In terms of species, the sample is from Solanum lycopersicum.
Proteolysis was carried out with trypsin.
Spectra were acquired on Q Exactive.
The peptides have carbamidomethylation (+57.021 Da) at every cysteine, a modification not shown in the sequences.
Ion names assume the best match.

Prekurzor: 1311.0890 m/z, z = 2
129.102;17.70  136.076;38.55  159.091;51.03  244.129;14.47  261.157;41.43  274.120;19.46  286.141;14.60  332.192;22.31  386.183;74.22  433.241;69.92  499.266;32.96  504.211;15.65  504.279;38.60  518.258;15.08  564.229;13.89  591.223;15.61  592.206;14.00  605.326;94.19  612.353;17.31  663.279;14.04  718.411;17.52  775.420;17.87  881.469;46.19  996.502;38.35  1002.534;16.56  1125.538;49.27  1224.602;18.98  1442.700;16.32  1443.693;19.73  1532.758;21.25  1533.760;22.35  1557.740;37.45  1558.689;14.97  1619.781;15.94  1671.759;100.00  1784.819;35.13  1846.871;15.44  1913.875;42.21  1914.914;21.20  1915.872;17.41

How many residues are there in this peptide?
Residue count: 23.

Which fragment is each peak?
261.157 [y2 +NK]; 332.192 [y3 +A]; 433.241 [y4 +T]; 504.279 [y5 +A]; 605.326 [y6 +T]; 718.411 [y7 +I]; 881.469 [y8 +Y]; 996.502 [y9 +D]; 1125.538 [y10 +E]; 1224.602 [y11 +V]; 1442.700 [y13 +MS]; 1557.740 [y14 +D]; 1671.759 [y15 +N]; 1784.819 [y16 +I]; 1913.875 [y17 +E]; 274.120 [b2 +WS]; 129.102 [y1-H2O]; 244.129 [y2-NH3]; 591.223 [b5-H2O]; 286.141 [internal-GVE]; 136.076 [Y immonium]; 159.091 [W immonium]; 1443.693 [y13 isotope]

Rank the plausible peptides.
WSYDGVEINDMSVEDYITATANK (confident, 99%)
Likely interfering peptide: FTHILYNLSPAELYEQAIQNEK, 2+, precursor 1311.17. Ions: 386.183 [b3]; 499.266 [b4]; 518.258 [y4]; 612.353 [b5]; 775.420 [b6]; 1532.758 [y13]